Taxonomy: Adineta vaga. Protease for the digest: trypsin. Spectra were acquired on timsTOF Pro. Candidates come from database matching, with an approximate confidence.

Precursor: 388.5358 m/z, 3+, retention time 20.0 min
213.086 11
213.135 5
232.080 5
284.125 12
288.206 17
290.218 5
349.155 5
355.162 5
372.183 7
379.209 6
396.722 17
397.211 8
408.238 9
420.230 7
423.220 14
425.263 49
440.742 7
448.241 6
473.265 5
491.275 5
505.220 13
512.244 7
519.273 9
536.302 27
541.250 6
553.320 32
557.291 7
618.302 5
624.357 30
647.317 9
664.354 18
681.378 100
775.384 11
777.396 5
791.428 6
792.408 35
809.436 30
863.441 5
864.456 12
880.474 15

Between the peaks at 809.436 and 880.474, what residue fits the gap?
The match is alanine (A): gap 71.038, residue mass 71.037.

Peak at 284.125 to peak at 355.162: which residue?
Delta = 71.037; match: alanine (A) (residue mass 71.037).

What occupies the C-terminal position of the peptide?
Arginine, i.e. R.

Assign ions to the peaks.
ion	m/z
y(6)	681.378
y(3)	425.263
y(7)-NH3	792.408
y(4)	553.320
y(5)	624.357
y(7)	809.436
y(6)-NH3	664.354
y(2)	288.206
y(8)	880.474
b(3)	284.125
b(2)	213.086
y(3)-NH3	408.238
y(8)++	440.742
internal-QHI	379.209
y(8)-NH3	863.441
b(4)	355.162
y(3)++	213.135

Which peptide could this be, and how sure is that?
PDAAQGAQHIR
Probability correct: 99%
Lower-ranked matches: -

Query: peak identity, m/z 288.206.
m/z 288.206 represents y(2), namely the last 2 residues (IR), charge 1+.